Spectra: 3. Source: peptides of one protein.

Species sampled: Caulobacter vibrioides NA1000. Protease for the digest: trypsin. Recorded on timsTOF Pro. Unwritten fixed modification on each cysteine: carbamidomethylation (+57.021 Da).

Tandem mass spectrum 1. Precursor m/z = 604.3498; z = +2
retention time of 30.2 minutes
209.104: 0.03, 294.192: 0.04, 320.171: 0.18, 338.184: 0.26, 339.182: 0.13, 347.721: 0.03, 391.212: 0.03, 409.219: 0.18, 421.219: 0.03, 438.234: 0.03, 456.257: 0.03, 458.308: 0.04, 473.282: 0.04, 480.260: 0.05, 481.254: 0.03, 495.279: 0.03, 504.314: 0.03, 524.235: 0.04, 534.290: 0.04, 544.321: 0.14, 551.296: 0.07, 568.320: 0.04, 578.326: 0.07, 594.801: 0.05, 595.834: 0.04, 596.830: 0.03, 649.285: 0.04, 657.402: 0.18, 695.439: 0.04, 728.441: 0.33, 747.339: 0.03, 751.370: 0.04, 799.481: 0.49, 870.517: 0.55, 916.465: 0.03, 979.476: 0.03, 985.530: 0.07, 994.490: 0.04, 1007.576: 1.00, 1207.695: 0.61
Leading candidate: SLHAAALANLAR
Estimated probability: 99%
Fragment annotation: 1007.58 [y10], 1207.70 [prec], 870.52 [y9], 799.48 [y8], 728.44 [y7], 338.18 [b3], 320.17 [b3-H2O], 409.22 [b4], 657.40 [y6], 544.32 [y5], 551.30 [b6], 480.26 [b5], 473.28 [y4], 595.83 [prec-NH3++], 391.21 [b4-H2O], 456.26 [y4-NH3], 209.10 [int. HA]

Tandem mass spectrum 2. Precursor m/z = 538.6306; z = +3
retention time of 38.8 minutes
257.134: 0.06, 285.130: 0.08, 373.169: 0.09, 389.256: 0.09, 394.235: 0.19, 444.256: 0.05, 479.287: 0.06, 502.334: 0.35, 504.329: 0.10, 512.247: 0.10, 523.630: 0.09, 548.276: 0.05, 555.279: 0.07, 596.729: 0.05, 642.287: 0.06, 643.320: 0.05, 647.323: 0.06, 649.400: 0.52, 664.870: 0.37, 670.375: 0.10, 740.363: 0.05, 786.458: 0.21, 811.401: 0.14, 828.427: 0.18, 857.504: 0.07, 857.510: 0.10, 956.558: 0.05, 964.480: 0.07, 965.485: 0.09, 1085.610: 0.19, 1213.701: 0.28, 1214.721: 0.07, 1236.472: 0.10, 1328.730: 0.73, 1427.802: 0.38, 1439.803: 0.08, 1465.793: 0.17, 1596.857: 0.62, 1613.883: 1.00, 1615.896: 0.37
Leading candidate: WVDKEVAHFLTLR
Estimated probability: 99%
Fragment annotation: 1613.88 [prec], 1328.73 [y11], 649.40 [y5], 1427.80 [y12], 664.87 [y11++], 502.33 [y4], 1213.70 [y10], 786.46 [y6], 1085.61 [y9], 828.43 [b7], 811.40 [b7-NH3], 512.25 [b4-NH3], 389.26 [y3], 965.49 [b8], 373.17 [int. DKE], 857.50 [y7], 740.36 [b6-NH3], 956.56 [y8], 548.28 [b9-NH3++]

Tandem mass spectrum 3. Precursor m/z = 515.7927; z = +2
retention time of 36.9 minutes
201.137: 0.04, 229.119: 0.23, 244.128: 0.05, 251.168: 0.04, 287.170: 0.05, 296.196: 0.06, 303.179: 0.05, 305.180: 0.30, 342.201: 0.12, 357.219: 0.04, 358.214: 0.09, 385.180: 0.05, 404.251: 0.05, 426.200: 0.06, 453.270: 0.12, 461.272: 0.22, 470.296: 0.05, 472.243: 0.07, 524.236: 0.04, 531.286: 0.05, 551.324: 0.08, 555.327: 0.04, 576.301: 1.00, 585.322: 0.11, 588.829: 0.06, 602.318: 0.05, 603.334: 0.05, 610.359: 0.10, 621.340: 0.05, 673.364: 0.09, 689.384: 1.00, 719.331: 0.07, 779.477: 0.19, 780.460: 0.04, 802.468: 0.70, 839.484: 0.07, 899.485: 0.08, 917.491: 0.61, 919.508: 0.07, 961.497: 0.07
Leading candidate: LDLLDGVSAK
Estimated probability: 99%
Fragment annotation: 689.38 [y7], 576.30 [y6], 802.47 [y8], 917.49 [y9], 305.18 [y3], 229.12 [b2], 461.27 [y5], 342.20 [b3], 899.49 [y9-H2O], 287.17 [y3-H2O], 404.25 [y4], 244.13 [int. GVS]

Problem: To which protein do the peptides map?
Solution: Tetratricopeptide repeat family protein (CCNA_01479, A0A0H3C7F9).

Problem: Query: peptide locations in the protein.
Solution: WVDKEVAHFLTLR (92-104), LDLLDGVSAK (240-249), SLHAAALANLAR (532-543).

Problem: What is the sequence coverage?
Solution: That is 35 of 687 residues, so 5%.